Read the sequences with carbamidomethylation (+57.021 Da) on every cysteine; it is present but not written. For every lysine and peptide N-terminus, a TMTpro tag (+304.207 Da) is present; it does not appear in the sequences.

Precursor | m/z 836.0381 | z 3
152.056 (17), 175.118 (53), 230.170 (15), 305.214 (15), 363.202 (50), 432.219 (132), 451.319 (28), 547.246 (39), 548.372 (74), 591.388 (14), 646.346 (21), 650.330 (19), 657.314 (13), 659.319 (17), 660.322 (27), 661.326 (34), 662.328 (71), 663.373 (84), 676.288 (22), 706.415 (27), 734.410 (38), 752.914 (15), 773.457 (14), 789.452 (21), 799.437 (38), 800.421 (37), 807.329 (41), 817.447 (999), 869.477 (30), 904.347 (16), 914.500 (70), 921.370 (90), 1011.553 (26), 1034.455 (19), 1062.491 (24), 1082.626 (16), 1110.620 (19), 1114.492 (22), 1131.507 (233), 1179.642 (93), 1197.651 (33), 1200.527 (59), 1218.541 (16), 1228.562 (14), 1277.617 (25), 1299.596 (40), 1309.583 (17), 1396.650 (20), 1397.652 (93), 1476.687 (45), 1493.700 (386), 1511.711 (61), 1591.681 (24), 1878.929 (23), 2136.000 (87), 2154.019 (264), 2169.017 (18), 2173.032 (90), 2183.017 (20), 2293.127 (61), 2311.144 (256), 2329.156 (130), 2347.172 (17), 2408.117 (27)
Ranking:
- SRDAT[+79.9663]PPVS[+79.9663]PINMEDQER	near certain
Modified residues: phosphorylation on T5 and phosphorylation on S9
Molecular formula: C91[13C]7H163N27[15N]2O41P2S
Precursor mass error: -0.3 ppm
Matched intensity: 56%
Bonds covered: 11 of 17
Taxon: Mus musculus
Measured neutral mass: 2505.092 Da
Assignments:
  175.118 y(1)
  305.214 cleaved tag
  432.219 y(3)
  547.246 y(4)
  646.346 b(3)-NH3
  663.373 b(3)
  676.288 y(5)
  706.415 a(4)
  734.410 b(4)
  807.329 y(6)
  817.447 b(5)-H3PO4
  904.347 y(7)-NH3
  914.500 b(6)-H3PO4
  921.370 y(7)
  1011.553 b(7)-H3PO4
  1034.455 y(8)
  1110.620 b(8)-H3PO4
  1131.507 y(9)
  1200.527 y(10)-H3PO4
  1277.617 b(9)-H3PO4
  1299.596 y(11)-H3PO4
  1396.650 y(12)-H3PO4
  1493.700 y(13)-H3PO4
  1591.681 y(13)

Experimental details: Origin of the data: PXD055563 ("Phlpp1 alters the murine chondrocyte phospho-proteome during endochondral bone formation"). Derived from Mus musculus. The sample: material: chondrocytes; extract: phosphopeptide enriched (Fe-NTA); fraction: 01. The proteins underwent trypsin digestion. What were the spectra measured on? Orbitrap Fusion Lumos.